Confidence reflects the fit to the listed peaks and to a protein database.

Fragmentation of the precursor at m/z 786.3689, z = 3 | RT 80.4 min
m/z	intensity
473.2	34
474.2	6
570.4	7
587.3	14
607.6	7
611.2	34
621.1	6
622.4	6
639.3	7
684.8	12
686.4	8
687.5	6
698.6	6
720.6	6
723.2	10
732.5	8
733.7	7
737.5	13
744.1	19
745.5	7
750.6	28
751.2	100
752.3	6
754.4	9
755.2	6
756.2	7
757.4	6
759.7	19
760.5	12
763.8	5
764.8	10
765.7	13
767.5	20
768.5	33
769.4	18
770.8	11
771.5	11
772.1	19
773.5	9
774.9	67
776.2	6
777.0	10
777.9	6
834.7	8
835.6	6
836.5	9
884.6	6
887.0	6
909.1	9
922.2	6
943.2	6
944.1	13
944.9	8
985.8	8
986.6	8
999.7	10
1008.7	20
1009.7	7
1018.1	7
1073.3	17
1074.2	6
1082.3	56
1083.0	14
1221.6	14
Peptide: GHFEAFGTLTDC[+57.0215]VVVVNPQTK, carrying a calcium ion in place of two protons (+37.947 Da) at an undetermined site 0.90
From protein: Heterogeneous nuclear ribonucleoprotein A0 (Hnrnpa0, A0ABK0LU98) | Position in protein: 25-45 | Precursor neutral mass: 2356.085 Da
Annotation: y19++ 1082.3, y4 473.2, y7-NH3 768.5, y7-H2O or y20+++ 767.5, y18++ 1008.7, y7-NH3 13C 769.4, y5 587.3, b13++ 737.5, y17++ 944.1, y18-H2O++ 999.7, b15++ 836.5, y6 686.4, y13++ 756.2, b17++ 943.2, y4 13C 474.2, y8 884.6

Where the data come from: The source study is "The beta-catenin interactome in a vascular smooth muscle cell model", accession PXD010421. The origin of the sample is Rattus norvegicus. Recorded for this sample: strain: A10 (ATCC CRL-1476); material: aortic vascular smooth muscle cells; medium: high glucose DMEM with 10% fetal bovine serum; treatment: rabbit serum control pull-down; extract: immunoprecipitate eluate. Proteins were digested with trypsin. The instrument in this experiment was LTQ Orbitrap Elite; ions were fragmented by CID. Fragment tolerance: 0.5 m/z.